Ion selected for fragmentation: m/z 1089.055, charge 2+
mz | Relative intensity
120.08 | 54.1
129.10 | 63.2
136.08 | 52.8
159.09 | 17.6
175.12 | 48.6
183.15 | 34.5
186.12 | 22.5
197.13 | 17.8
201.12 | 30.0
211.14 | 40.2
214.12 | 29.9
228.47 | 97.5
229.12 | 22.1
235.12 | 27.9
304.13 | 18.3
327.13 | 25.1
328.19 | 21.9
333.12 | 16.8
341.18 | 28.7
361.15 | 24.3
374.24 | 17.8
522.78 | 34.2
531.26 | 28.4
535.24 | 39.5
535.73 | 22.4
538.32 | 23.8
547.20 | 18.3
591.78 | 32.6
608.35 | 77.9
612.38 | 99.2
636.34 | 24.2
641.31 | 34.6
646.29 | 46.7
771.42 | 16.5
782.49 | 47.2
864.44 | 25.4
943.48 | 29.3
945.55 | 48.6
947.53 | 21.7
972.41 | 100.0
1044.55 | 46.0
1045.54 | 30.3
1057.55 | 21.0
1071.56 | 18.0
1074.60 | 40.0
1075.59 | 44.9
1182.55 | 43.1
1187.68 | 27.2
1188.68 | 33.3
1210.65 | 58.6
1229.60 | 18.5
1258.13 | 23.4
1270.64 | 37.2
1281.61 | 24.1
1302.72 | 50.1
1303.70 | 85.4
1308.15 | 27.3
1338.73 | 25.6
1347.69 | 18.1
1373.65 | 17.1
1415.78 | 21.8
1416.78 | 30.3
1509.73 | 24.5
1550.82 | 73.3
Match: NVCQTCLLDLEYGLPIQVR (99%)
PTMs: none | Formula: C95H157N25O29S2 | Monoisotopic mass: 2176.1020 Da | Share of listed intensity explained: 25% | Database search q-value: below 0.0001 | From protein: Pre-mRNA-splicing factor RBM22 (RBM22, Q9NW64) | Organism: Homo sapiens | Precursor neutral mass: 2176.095 Da
Peak assignments:
ion	m/z
imm. Y	136.08
y1	175.12
a2	186.12
b2	214.12
int. CQT	333.12
y5	612.38
y7	782.49
y8	945.55
y9-NH3	1057.55
y9	1074.60
y10	1187.68
y10 13C	1188.68
y11	1302.72
y12	1415.78
y12 13C	1416.78

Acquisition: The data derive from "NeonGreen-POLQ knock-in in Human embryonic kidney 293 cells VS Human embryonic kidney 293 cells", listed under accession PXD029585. Sample source (organism): Homo sapiens. Sample conditions: strain: HEK-293T; material: nuclear extract; extract: mNeonGreen-Trap immunoprecipitation. Proteins were digested with trypsin. Instrument: Orbitrap Exploris 480 (fragmentation by HCD).